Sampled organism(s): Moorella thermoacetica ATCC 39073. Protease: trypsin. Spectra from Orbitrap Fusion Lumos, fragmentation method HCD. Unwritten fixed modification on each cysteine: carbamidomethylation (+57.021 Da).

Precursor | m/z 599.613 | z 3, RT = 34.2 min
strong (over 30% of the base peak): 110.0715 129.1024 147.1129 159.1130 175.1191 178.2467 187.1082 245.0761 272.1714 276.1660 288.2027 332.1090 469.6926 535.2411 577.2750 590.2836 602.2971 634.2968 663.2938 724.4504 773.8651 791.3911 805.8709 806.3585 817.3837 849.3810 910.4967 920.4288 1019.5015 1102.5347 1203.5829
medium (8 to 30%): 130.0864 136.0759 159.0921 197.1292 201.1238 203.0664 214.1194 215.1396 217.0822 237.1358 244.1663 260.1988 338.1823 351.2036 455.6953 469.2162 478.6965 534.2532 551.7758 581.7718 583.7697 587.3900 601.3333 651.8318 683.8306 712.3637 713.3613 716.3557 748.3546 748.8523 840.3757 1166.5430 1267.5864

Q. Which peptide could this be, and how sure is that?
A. VSDEVTM[+15.9949]VEKEEETR, near certain

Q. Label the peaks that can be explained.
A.
175.1191 y1
276.1660 y2
534.2532 y4
663.2938 y5
791.3911 y6
920.4288 y7
1019.5015 y8
1166.5430 y9
583.7697 y9++
1267.5864 y10
634.2968 y10++
683.8306 y11++
748.3546 y12++
805.8709 y13++
849.3810 y14++
187.1082 b2
1102.5347 y9-CH4SO
551.7758 y9-CH4SO++
1203.5829 y10-CH4SO
602.2971 y10-CH4SO++
651.8318 y11-CH4SO++
716.3557 y12-CH4SO++
773.8651 y13-CH4SO++
817.3837 y14-CH4SO++
840.3757 y14-H2O++
159.1130 a2
332.1090 int(SDE)
748.8523 y12++ M+1

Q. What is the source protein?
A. DNA-directed RNA polymerase subunit alpha (rpoA, Q2RFS6), residues 229 to 243 (not unique: other genes encoding it, 1).